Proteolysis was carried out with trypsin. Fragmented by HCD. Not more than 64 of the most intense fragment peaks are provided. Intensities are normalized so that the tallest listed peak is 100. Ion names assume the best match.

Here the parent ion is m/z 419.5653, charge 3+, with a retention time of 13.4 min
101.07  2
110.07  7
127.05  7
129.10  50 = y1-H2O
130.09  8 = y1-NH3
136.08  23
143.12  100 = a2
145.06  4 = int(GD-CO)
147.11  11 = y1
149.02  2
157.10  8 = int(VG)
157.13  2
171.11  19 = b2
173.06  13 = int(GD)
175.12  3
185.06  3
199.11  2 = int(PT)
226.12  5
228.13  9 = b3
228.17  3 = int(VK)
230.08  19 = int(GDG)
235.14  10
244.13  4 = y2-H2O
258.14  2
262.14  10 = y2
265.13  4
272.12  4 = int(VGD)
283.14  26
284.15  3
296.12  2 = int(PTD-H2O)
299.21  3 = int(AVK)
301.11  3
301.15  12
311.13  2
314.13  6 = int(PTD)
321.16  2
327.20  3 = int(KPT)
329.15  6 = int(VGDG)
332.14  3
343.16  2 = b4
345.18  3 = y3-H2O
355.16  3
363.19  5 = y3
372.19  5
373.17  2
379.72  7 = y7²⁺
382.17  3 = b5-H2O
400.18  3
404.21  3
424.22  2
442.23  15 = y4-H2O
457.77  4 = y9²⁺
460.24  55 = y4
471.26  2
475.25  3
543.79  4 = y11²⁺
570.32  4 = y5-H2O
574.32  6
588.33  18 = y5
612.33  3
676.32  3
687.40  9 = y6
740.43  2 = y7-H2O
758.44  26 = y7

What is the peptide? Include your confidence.
AVGDGVAVKPTDK [very strong, 99%]

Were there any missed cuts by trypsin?
Zero.